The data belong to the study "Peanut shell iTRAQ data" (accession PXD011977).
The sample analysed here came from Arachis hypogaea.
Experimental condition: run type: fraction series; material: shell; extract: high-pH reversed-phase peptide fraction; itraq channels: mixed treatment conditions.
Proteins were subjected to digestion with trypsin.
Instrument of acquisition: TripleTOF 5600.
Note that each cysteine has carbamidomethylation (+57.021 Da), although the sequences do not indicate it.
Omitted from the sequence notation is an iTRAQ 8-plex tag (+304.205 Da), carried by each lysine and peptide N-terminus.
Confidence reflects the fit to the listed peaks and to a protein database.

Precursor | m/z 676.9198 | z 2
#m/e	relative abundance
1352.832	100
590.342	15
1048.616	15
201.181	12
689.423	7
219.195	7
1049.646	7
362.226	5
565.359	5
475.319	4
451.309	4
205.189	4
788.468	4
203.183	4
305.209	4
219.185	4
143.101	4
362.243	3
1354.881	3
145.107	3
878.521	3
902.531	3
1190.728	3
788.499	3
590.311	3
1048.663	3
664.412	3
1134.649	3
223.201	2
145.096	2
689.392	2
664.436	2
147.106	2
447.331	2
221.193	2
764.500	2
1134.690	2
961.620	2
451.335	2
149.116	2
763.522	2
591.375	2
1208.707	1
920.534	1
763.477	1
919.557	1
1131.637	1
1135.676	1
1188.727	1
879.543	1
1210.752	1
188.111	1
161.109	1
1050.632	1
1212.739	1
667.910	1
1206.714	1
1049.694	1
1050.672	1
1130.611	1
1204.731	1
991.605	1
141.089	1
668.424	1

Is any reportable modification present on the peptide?
No, none.

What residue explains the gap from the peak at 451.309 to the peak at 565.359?
The peaks are 114.050 apart, matching asparagine (N) with residue mass 114.043.

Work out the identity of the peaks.
parent = 1352.832; b3 = 590.342; b4 = 689.423; y2 = 565.359; b2 = 475.319; y1 = 451.309; b5 = 788.468; intact tag = 305.209; y5 = 878.521; b6 = 902.531; y3 = 664.436; a2 = 447.331; parent-H2O++ = 667.910; y6 = 991.605

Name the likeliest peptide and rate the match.
GLDVVNK
How sure: very strong

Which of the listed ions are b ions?
b2, b3, b4, b5 and b6.